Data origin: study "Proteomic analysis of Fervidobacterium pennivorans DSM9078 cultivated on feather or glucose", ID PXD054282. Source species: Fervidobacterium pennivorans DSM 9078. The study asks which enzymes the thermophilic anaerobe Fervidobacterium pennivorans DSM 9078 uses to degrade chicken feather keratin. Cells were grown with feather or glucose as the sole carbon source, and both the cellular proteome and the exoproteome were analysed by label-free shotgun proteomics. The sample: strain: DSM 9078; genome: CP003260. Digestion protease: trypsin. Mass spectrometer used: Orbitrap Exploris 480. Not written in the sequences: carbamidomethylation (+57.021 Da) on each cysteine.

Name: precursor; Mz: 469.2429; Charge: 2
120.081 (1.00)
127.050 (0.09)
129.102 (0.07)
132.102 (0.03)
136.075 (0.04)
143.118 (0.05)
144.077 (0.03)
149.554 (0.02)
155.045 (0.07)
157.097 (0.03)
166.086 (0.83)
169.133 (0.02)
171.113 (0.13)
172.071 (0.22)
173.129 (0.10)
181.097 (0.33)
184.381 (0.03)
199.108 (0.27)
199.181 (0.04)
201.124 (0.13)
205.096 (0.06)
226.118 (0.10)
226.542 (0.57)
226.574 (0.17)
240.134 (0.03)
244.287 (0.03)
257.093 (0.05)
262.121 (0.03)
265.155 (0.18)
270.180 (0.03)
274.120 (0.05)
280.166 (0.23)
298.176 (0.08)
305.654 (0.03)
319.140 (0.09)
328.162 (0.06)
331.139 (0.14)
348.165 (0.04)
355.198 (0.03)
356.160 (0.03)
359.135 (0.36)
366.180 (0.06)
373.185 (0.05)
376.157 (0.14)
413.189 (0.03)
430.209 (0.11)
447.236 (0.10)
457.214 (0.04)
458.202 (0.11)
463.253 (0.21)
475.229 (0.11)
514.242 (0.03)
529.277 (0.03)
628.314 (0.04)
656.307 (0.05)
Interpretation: GNFGVPTVF
Reliability: 99%
Alternative assignments: none
Modifications: none
Matched intensity: 72%
Bonds covered: 6 of 8
Source protein: Fervidolysin (fls, Q93LQ6)
Protein positions: 487-495
Precursor neutral mass: 936.471 Da
Specificity: one end was not made by the enzyme
Stretches of unproven order: G1-N2, P6-T7
Fragment annotation: y1 166.086 | y2 265.155 | y4 463.253 | b2 172.071 | b3 319.140 | b4 376.157 | b5 475.229 | b2-NH3 155.045 | b4-NH3 359.135 | b5-H2O 457.214 | b5-NH3 458.202 | b7-NH3 656.307 | a2 144.077 | a4 348.165 | a5 447.236 | int. GV-CO 129.102 | int. GV 157.097 | int. PT-CO 171.113 | int. TV-CO 173.129 | int. PT-H2O 181.097 | int. PT 199.108 | int. TV 201.124 | int. FG 205.096 | int. VPT-H2O 280.166 | int. VPT 298.176 | int. GVPT 355.198 | imm F 120.081